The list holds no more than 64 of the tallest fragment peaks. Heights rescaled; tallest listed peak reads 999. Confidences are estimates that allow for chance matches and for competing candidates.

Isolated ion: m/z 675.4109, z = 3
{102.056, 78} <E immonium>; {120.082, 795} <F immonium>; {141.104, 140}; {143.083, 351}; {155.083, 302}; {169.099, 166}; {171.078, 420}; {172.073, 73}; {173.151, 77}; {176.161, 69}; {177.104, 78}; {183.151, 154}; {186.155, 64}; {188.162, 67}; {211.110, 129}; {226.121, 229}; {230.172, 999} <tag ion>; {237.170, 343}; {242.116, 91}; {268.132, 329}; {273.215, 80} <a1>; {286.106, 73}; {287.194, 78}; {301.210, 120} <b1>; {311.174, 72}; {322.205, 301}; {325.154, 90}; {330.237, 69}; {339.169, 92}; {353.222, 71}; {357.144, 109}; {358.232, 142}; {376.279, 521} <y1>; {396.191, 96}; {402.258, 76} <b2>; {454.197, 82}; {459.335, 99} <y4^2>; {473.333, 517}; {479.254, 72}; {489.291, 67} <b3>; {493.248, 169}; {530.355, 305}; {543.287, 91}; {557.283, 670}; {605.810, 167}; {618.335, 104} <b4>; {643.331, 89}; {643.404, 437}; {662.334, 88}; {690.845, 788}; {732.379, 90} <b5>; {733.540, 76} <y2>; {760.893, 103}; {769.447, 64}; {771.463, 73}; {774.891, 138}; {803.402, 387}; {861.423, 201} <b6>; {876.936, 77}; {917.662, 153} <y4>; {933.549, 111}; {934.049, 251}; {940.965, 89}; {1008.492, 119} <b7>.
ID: (+229.16)-ATSENEFVALK(+229.16)K(+229.16) (0.99)
Theoretical neutral mass: 2023.1922 Da | Bonds covered: 10 of 11 | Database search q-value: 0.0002 | Measured neutral mass: 2023.211 Da | Order not fixed by the main ion series: A9-L10

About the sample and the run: Sample conditions: organism: Mus musculus; material: skin; treatment: vehicle (propylene glycol, ethanol, water); time: 1 week; fraction: 4. Proteins were digested with trypsin. MS2 spectra: HCD, acquired on Q Exactive.